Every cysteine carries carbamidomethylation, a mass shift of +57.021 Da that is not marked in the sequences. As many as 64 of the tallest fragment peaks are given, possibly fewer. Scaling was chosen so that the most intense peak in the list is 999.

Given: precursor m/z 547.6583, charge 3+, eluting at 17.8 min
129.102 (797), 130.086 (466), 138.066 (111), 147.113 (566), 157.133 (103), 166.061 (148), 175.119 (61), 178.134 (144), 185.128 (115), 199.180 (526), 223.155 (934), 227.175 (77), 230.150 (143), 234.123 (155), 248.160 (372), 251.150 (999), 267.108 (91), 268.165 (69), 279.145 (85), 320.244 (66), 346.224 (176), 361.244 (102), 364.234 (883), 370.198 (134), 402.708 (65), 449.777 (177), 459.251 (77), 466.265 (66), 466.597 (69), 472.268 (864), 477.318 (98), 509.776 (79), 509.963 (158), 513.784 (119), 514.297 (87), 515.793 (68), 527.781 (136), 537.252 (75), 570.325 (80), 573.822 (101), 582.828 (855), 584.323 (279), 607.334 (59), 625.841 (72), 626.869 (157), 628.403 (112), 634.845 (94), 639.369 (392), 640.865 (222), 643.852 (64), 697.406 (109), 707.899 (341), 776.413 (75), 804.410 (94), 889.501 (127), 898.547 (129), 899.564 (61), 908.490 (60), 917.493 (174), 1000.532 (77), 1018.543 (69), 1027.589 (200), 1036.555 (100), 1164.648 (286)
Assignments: 129.102 y1-H2O, 130.086 y1-NH3, 147.113 y1, 199.180 a2, 223.155 internal-LH-CO, 227.175 b2, 230.150 y2-H2O, 248.160 y2, 251.150 internal-LH, 267.108 internal-HE, 268.165 internal-PGI, 346.224 b3-H2O, 361.244 y3, 364.234 b3, 449.777 y8^2+, 472.268 y12^3+, 477.318 b4, 509.963 y13^3+, 514.297 y9^2+, 537.252 internal-HENR, 573.822 y10-H2O^2+, 582.828 y10^2+, 584.323 b10^2+, 628.403 y6, 639.369 y11^2+, 640.865 b11^2+, 697.406 b12^2+, 707.899 y12^2+, 898.547 y8, 1027.589 y9, 1164.648 y10
Match: LLHIHENRPGILTK (high, 99%)
Mods: none
Elemental formula: C74H125N23O19
Calculated monoisotopic mass: 1639.9522 Da
Precursor error: +0.5 ppm
Matched intensity: 77%
Bonds covered: 11 of 13
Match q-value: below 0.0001
Protein match: D-3-phosphoglycerate dehydrogenase (serA, B6EKP8)
Organism: Aliivibrio salmonicida
Neutral mass: 1639.953 Da

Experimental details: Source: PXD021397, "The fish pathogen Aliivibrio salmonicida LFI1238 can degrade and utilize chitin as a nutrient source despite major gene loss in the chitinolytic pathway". Biological source: Aliivibrio salmonicida LFI1238. Sample details: strain: LFI1238; medium: minimal medium with 1% beta-chitin as sole carbon source; time: mid-exponential phase. Cleavage enzyme: trypsin. Which instrument and fragmentation? Q Exactive and HCD.